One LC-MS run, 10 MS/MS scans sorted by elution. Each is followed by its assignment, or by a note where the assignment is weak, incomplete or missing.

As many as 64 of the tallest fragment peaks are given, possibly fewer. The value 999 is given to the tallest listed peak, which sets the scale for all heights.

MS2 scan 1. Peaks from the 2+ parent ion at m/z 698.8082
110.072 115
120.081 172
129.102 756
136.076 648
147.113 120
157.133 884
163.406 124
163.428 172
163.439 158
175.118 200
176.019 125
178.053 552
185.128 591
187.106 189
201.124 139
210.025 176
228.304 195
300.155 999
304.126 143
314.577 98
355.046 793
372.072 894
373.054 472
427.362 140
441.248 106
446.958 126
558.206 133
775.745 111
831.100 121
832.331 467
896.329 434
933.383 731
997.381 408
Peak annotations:
  175.12 y1
  896.33 y8
  997.38 y9
  185.13 b2
  300.16 b3
  933.38 y9-CH4SO
  157.13 a2
Best candidate: ALDVTGSDDEM[+15.9949]AR via the M+1 peak
Confidence: strong, 85%
Calculated mass: 1394.5984 Da

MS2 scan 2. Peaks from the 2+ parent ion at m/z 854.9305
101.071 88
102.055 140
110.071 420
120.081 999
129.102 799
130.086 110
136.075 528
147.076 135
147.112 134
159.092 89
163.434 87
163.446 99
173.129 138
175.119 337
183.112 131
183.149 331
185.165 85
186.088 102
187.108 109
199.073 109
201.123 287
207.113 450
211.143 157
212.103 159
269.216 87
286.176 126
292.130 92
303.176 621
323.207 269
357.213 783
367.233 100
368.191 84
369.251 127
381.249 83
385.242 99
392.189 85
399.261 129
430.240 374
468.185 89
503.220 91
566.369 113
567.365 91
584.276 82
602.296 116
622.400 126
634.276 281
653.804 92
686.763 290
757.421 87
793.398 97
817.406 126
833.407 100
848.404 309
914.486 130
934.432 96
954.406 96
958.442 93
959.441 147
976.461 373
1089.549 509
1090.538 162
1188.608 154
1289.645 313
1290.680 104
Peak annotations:
  175.12 y1
  303.18 y2
  634.28 y5
  848.40 y7
  976.46 y8
  1089.55 y9
  1188.61 y10
  1289.65 y11
  292.13 b3
  958.44 y8-H2O
  959.44 y8-NH3
  503.22 b6-H2O
  602.30 b7-H2O
  207.11 a2
  186.09 int(GGA)
  385.24 int(ATVL)
  101.07 imm Q
  102.06 imm E
  120.08 imm F
Best candidate: SFGGATVLQTLSEDQR
Confidence: very strong, 99%
Calculated mass: 1707.8428 Da; Protein: Platelet-activating factor acetylhydrolase (PLA2G7, A0A0B8RVL5); Species: Sus scrofa; Cleavage: one end was not made by the enzyme

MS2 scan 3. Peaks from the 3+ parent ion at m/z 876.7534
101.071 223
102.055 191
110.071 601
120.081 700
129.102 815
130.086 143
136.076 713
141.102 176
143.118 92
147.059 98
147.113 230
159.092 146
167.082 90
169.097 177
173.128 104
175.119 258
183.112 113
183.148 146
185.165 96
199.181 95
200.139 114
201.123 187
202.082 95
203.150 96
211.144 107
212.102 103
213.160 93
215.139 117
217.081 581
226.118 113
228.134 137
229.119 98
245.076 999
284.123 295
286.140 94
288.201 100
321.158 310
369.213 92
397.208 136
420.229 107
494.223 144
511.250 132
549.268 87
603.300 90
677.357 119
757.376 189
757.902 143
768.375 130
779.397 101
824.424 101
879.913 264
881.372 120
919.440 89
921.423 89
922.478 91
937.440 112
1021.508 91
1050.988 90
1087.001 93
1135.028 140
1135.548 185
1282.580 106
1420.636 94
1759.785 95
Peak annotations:
  147.11 y1
  321.16 y2
  420.23 y3
  549.27 y4
  677.36 y5
  921.42 y7
  1282.58 y10
  879.91 y14 2+
  1050.99 y17 2+
  1135.03 y19 2+
  245.08 b2
  129.10 y1-H2O
  130.09 y1-NH3
  217.08 a2
  284.12 int(PAD)
  511.25 int(PADLN)
  102.06 imm E
  110.07 imm H
  120.08 imm F
Best candidate: DELPADLNPLEHDFVEDKEVC[+71.0371]K via the M+2 peak
Confidence: strong, 90%

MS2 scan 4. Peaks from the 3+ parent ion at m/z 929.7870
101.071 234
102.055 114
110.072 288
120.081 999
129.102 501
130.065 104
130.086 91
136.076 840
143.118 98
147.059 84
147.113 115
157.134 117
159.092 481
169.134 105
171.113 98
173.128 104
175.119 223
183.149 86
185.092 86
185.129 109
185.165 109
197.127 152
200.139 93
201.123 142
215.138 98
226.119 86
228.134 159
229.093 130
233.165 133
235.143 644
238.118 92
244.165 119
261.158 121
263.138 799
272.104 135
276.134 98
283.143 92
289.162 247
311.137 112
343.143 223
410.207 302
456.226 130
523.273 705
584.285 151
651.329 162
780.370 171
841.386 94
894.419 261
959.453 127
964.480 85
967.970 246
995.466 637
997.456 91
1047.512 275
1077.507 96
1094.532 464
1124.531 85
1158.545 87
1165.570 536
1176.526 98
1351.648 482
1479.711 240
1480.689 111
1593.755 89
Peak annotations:
  175.12 y1
  289.16 y3
  523.27 y5
  651.33 y6
  780.37 y7
  894.42 y8
  995.47 y9
  1094.53 y10
  1165.57 y11
  1351.65 y12
  1479.71 y13
  967.97 y17 2+
  263.14 b2
  410.21 b3
  1077.51 y10-NH3
  959.45 y17-NH3 2+
  235.14 a2
  143.12 int(AV-CO)
  157.13 int(AL-CO)
  171.11 int(AV)
  173.13 int(VT-CO)
  185.13 int(AL)
  200.14 int(LN-CO)
  201.12 int(VT)
  226.12 int(QP)
  228.13 int(LN)
  229.09 int(NN)
  233.17 int(FL-CO)
  261.16 int(FL)
  272.10 int(PC[+71.0371])
  283.14 int(YF-CO)
  311.14 int(YF)
  343.14 int(PC[+71.0371]A)
  456.23 int(PC[+71.0371]AL)
  584.29 int(PC[+71.0371]ALQ)
  101.07 imm Q
  102.06 imm E
  110.07 imm H
  120.08 imm F
  136.08 imm Y
  159.09 imm W
Best candidate: VYFLNNTPC[+71.0371]ALQWAVTNEQPHGGR via the M+1 peak
Confidence: moderate, 70%
Competing matches: VYFLN[+0.9840]NTPC[+71.0371]ALQWAVTNEQPHGGR, very weak, 10%; VYFLNN[+0.9840]TPC[+71.0371]ALQWAVTNEQPHGGR, very weak, 10%

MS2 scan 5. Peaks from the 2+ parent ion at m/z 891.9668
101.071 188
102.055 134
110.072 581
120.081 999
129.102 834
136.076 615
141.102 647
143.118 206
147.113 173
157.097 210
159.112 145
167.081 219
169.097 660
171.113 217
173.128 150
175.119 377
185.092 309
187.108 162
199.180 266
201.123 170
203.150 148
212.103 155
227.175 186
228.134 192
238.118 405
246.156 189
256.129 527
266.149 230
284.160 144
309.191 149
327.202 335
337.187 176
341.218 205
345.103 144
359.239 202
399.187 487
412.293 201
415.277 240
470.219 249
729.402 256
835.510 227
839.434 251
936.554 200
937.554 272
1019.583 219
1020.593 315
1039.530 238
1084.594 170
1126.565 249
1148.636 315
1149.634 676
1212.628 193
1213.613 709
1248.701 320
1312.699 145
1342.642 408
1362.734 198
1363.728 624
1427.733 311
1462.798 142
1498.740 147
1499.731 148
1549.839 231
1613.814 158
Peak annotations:
  175.12 y1
  246.16 y2
  359.24 y3
  835.51 y7
  936.55 y8
  1212.63 y10
  169.10 b2
  256.13 b3
  1019.58 y9-CH4SO
  1148.64 y10-CH4SO
  1362.73 y12-CH4SO
  238.12 b3-H2O
  337.19 b4-H2O
  141.10 a2
  228.13 a3
  266.15 int(PSV-H2O)
  284.16 int(PSV)
  399.19 int(PSVD)
  102.06 imm E
  136.08 imm Y
  937.55 y8 isotope
  1020.59 y9-CH4SO isotope
  1149.63 y10-CH4SO isotope
  1363.73 y12-CH4SO isotope
Best candidate: APSVDVEM[+15.9949]TSYLLLAR via the M+2 peak
Confidence: very strong, 99%
Calculated mass: 1779.9077 Da

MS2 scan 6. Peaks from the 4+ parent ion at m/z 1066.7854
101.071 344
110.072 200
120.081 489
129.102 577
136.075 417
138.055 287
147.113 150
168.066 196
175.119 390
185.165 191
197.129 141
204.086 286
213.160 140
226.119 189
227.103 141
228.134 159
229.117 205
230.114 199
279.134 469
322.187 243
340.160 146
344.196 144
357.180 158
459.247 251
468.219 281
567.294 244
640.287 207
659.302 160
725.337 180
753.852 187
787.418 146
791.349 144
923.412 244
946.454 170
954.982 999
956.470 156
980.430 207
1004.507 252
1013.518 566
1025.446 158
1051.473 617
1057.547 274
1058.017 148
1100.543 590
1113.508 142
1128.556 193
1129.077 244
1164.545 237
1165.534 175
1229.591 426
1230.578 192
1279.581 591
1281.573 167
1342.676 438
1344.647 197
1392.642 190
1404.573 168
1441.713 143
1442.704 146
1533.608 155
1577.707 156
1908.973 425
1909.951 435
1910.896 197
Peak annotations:
  175.12 y1
  322.19 y2
  459.25 y3
  787.42 y6
  1013.52 y8
  1100.54 y9
  1229.59 y10
  1342.68 y11
  1908.97 y16
  954.98 y16 2+
  1004.51 y17 2+
  1128.56 y19 2+
  659.30 b6
  923.41 b8
  980.43 b9
  1051.47 b10
  1164.55 b11
  1279.58 b12
  640.29 b12 2+
  1392.64 b13
  725.34 b14 2+
  753.85 b15 2+
  946.45 y16-NH3 2+
  185.17 int(VL-CO)
  197.13 int(VP)
  213.16 int(VL)
  226.12 int(PQ)
  227.10 int(PE)
  228.13 int(QV)
  229.12 int(LD)
  230.11 int(TQ)
  340.16 int(PQN)
  344.20 int(FVP)
  468.22 int(PQNQ)
  101.07 imm Q
  110.07 imm H
  120.08 imm F
  136.08 imm Y
Best candidate: KGDTQETYGALDLGGASTQITFVPQNQVLESPENTLHFR via the M+2 peak
Confidence: very strong, 98%
Calculated mass: 4261.0927 Da

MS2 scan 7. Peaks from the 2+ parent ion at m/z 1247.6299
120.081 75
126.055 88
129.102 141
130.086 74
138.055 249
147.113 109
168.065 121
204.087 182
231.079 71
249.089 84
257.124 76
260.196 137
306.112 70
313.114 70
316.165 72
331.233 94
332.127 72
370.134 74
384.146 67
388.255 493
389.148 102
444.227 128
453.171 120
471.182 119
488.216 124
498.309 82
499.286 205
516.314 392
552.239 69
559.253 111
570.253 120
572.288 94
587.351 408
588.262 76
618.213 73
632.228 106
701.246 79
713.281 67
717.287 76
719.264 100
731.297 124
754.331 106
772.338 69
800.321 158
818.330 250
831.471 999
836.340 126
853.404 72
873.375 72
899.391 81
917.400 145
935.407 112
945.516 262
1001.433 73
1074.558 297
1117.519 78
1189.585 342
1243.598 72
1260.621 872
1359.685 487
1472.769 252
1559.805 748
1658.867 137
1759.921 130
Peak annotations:
  147.11 y1
  260.20 y2
  331.23 y3
  388.26 y4
  516.31 y5
  587.35 y6
  831.47 y8
  945.52 y9
  1074.56 y10
  1189.59 y11
  1260.62 y12
  1359.69 y13
  1472.77 y14
  1559.81 y15
  1658.87 y16
  1759.92 y17
  588.26 b7
  836.34 b9
  935.41 b10
  129.10 y1-H2O
  130.09 y1-NH3
  499.29 y5-NH3
  1243.60 y12-NH3
  570.25 b7-H2O
  717.29 b8-H2O
  818.33 b9-H2O
  917.40 b10-H2O
  1117.52 b12-H2O
  231.08 int(TM[+15.9949]-H2O)
  249.09 int(TM[+15.9949])
  257.12 int(AQG)
  306.11 int(GTM[+15.9949])
  316.17 int(PFA)
  444.23 int(PFAQ)
  488.22 int(ENPF)
  120.08 imm F
Best candidate: VSN[+0.9840]GAGTM[+15.9949]TVSLVADENPFAQGALK
Confidence: strong, 90%
Calculated mass: 2493.2057 Da

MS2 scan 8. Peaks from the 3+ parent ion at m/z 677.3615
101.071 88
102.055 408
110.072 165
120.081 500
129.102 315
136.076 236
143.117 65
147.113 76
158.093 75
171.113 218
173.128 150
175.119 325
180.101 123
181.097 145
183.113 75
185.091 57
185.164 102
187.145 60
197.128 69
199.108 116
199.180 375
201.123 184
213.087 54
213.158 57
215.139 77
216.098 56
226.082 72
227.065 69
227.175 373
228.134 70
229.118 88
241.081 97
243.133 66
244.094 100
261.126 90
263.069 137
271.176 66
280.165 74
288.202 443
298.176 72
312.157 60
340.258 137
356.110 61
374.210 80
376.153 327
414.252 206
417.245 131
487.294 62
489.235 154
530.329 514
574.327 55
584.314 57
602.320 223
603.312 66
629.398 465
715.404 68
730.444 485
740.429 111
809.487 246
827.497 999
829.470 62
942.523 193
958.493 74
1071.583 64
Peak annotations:
  175.12 y1
  288.20 y2
  417.25 y3
  530.33 y4
  629.40 y5
  730.44 y6
  827.50 y7
  414.25 y7 2+
  942.52 y8
  227.18 b2
  340.26 b3
  487.29 b4
  602.32 b5
  715.40 b6
  958.49 b8
  158.09 y1-NH3
  271.18 y2-NH3
  809.49 y7-H2O
  584.31 b5-H2O
  199.18 a2
  574.33 a5
  171.11 int(PT-CO)
  173.13 int(TV-CO)
  181.10 int(PT-H2O)
  183.11 int(TV-H2O)
  185.09 int(DP-CO)
  185.16 int(VL-CO)
  199.11 int(PT)
  201.12 int(TV)
  213.09 int(DP)
  213.16 int(VL)
  215.14 int(LE-CO)
  216.10 int(NE-CO)
  226.08 int(NE-H2O)
  228.13 int(LN)
  229.12 int(DL)
  243.13 int(LE)
  244.09 int(NE)
  261.13 int(LM[+15.9949])
  263.07 int(M[+15.9949]D)
  280.17 int(PTV-H2O)
  298.18 int(PTV)
  374.21 int(LLM[+15.9949])
  376.15 int(LM[+15.9949]D)
  489.24 int(LLM[+15.9949]D)
  102.06 imm E
Best candidate: ILLM[+15.9949]DLNEEDPTVLELR via the M+1 peak
Confidence: very strong, 99%
Calculated mass: 2028.0449 Da

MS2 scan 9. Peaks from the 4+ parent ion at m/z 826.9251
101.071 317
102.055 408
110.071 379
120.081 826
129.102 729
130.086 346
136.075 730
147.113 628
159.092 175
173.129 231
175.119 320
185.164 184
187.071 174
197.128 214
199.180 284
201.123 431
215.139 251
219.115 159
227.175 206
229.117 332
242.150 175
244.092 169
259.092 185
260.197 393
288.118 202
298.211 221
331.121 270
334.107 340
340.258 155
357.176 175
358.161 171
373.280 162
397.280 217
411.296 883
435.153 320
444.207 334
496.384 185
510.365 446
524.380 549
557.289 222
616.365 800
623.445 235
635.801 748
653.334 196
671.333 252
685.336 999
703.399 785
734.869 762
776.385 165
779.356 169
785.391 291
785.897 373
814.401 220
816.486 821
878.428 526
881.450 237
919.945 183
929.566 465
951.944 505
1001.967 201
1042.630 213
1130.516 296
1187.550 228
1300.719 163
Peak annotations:
  147.11 y1
  260.20 y2
  373.28 y3
  616.37 y6
  703.40 y7
  816.49 y8
  929.57 y9
  1300.72 y12
  129.10 y1-H2O
  130.09 y1-NH3
  244.09 int(GAD)
  288.12 int(TGE)
  331.12 int(SGAD)
  340.26 int(LIL)
  357.18 int(GADI)
  358.16 int(VEE)
  101.07 imm Q
  102.06 imm E
  159.09 imm W
Best candidate: NADWMVLSQAGNVVTGEMVEELILSGADIIK via the M+2 peak
Confidence: moderate, 80%
Competing matches: N[+0.9840]ADWMVLSQAGNVVTGEMVEELILSGADIIK via the M+1 peak, very weak, 5%
Protein: GMP reductase (GMPR2, F1SGN8); Species: Sus scrofa

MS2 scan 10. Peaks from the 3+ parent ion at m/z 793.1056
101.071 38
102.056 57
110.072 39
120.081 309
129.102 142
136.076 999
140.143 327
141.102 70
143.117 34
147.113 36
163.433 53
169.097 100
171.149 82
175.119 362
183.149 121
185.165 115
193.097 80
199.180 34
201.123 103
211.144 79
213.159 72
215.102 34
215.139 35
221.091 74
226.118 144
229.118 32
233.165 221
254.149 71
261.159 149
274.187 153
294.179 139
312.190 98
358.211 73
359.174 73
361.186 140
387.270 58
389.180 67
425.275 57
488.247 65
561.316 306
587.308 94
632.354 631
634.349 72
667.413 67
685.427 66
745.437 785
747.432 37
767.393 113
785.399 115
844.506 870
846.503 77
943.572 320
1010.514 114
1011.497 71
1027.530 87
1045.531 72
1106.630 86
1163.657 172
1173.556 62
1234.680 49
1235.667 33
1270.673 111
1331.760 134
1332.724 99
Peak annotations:
  175.12 y1
  274.19 y2
  387.27 y3
  561.32 y4
  632.35 y5
  745.44 y6
  844.51 y7
  943.57 y8
  1106.63 y9
  1163.66 y10
  261.16 b2
  358.21 b3
  685.43 b6
  1270.67 b13
  667.41 b6-H2O
  233.17 a2
  141.10 int(PA-CO)
  169.10 int(PA)
  183.15 int(PL-CO)
  185.17 int(VI-CO)
  193.10 int(GY-CO)
  211.14 int(PL)
  213.16 int(VI)
  215.14 int(LT)
  221.09 int(GY)
  226.12 int(PAG)
  294.18 int(PLT-H2O)
  312.19 int(PLT)
  359.17 int(IAC[+71.0371])
  389.18 int(PAGY)
  425.28 int(PLTL)
  488.25 int(PAGYV)
  102.06 imm E
  120.08 imm F
  136.08 imm Y
Best candidate: IFPLTLGSSEPAGYVVIAC[+71.0371]LVR via the M+1 peak
Confidence: strong, 90%

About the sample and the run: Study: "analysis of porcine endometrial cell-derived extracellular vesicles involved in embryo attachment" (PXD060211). Sample origin: Sus scrofa domesticus. Conditions of this sample: strain: primary endometrial cells; material: extracellular vesicles from cell culture medium; medium: DMEM without fetal bovine serum. The proteins had been digested by trypsin. The peptides were measured on Q Exactive.